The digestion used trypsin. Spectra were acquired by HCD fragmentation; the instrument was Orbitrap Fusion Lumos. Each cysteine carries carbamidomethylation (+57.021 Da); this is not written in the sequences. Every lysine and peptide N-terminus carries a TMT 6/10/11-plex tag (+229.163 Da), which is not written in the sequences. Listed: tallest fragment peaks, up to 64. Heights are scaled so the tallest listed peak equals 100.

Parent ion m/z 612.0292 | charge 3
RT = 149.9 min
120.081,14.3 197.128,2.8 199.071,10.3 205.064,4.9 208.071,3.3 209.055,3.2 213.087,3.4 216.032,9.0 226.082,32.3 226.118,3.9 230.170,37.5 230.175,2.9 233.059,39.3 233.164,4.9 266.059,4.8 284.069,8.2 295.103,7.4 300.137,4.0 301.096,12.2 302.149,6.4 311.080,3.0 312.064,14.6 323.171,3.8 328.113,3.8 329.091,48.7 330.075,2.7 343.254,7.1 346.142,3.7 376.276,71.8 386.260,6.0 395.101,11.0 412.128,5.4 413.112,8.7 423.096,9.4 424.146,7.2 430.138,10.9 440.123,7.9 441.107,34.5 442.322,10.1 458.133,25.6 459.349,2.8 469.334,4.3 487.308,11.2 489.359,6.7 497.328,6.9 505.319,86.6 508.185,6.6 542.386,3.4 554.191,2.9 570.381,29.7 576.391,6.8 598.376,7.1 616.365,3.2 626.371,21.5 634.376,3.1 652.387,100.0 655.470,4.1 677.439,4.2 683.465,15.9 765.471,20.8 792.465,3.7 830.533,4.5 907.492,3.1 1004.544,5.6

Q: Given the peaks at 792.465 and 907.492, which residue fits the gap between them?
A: The step is 115.027; aspartate (D) has residue mass 115.027 and matches it.

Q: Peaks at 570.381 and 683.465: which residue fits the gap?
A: Gap: 113.084 | Match: leucine or isoleucine (L/I) | Residue mass: 113.084

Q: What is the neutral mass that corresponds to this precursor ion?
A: The value is 1833.066 Da, the product of (m/z − 1.00728) and 3.

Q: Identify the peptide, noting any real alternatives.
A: {"LVQLFPDDTSLK": "99%"}

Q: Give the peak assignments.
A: 376.276 y_1, 230.170 cleaved tag, 570.381 b_3, 683.465 b_4, 120.081 imm. F, 442.322 b_2, 343.254 b_1, 576.391 y_3, 489.359 y_2, 1004.544 y_7, 830.533 b_5, 677.439 y_4, 655.470 a_4, 328.113 internal PDD, 792.465 y_5, 542.386 a_3, 907.492 y_6